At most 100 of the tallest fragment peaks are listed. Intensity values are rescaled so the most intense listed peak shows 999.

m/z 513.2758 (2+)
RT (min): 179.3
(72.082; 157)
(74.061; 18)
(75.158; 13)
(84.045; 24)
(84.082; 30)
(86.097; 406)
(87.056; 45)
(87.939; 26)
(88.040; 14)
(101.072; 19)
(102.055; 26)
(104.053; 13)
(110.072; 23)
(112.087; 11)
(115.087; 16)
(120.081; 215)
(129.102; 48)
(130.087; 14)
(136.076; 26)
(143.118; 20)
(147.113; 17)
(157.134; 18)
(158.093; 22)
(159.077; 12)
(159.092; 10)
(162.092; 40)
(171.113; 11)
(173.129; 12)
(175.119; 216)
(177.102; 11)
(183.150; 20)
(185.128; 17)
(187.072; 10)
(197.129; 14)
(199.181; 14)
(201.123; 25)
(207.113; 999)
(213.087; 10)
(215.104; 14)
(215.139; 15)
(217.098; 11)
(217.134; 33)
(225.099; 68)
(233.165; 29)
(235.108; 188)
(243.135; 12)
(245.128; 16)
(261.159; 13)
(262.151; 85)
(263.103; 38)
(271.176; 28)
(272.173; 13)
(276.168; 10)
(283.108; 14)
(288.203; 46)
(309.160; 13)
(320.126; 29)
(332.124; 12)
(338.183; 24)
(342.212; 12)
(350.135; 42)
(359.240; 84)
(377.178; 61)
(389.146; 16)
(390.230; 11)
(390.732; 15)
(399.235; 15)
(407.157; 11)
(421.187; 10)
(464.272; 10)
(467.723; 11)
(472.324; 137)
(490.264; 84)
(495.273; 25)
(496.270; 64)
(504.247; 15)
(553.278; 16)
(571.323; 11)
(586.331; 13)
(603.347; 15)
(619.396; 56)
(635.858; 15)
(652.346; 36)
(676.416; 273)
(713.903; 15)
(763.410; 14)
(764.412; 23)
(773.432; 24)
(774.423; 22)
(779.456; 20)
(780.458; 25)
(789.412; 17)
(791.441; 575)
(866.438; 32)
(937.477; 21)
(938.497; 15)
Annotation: 175.119 -> y1 +R, 288.203 -> y2 +L, 359.240 -> y3 +A, 472.324 -> y4 +L, 619.396 -> y5 +F, 676.416 -> y6 +G, 791.441 -> y7 +D, 235.108 -> b2 +SF, 350.135 -> b3 +D, 407.157 -> b4 +G, 158.093 -> y1-NH3, 271.176 -> y2-NH3, 342.212 -> y3-NH3, 773.432 -> y7-H2O, 774.423 -> y7-NH3, 217.098 -> b2-H2O, 332.124 -> b3-H2O, 389.146 -> b4-H2O, 207.113 -> a2, 157.134 -> LA-CO internal, 185.128 -> LA internal, 233.165 -> FL-CO internal, 261.159 -> FL internal, 263.103 -> FD internal, 320.126 -> FDG internal, 86.097 -> imm(L/I), 88.040 -> imm(D), 112.087 -> imm(R-NH3), 120.081 -> imm(F)
Shortlist:
#1 SFDGFLALR, probability 0.99
Monoisotopic mass: 1024.5342 Da
Intensity explained: 68%
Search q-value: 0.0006
Observed mass: 1024.537 Da
Specificity: one end was not made by the enzyme
Residues the ladder does not order: S1-F2

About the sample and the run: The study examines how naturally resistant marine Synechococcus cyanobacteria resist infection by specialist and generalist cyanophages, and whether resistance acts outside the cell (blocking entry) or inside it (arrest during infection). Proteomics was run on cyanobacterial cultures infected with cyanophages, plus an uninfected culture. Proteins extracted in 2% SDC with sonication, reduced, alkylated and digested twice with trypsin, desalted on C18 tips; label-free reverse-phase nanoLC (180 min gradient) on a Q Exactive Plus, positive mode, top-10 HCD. Sample conditions: organism: Synechococcus; treatment: cyanophage infection. Protein digestion was performed with trypsin. Precursors were fragmented using HCD.